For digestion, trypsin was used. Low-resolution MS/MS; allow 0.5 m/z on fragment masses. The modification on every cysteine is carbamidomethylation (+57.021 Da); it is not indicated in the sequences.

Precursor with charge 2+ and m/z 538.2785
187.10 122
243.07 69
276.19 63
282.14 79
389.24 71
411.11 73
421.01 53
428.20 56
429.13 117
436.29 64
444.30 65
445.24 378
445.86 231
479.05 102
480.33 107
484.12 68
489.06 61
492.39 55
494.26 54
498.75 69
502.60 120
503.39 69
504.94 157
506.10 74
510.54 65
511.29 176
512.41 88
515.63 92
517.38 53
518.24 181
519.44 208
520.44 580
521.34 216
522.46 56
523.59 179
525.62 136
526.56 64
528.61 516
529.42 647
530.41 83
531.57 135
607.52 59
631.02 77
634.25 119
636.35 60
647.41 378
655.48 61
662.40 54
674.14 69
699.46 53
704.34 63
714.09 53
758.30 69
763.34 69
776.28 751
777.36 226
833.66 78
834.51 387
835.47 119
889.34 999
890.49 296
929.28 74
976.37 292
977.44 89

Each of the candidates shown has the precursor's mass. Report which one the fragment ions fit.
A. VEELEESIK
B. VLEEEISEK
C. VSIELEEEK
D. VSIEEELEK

VSIEEELEK, labeled D. b and y ions with a match: 3 for A, 4 for B, 10 for C and 12 for D.

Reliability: 0.99
Peaks accounted for: y2 at 276.19, y3 at 389.24, y4 at 518.24, y5 at 647.41, y6 at 776.28, y7 at 889.34, y7^2+ at 445.24, y8 at 976.37, b2 at 187.10, b4 at 429.13, b8 at 929.28, y6-H2O at 758.30, b3-H2O at 282.14, b4-H2O at 411.11, p-H2O^2+ at 529.42, y6 M+1 at 777.36, y7 M+1 at 890.49, y8 M+1 at 977.44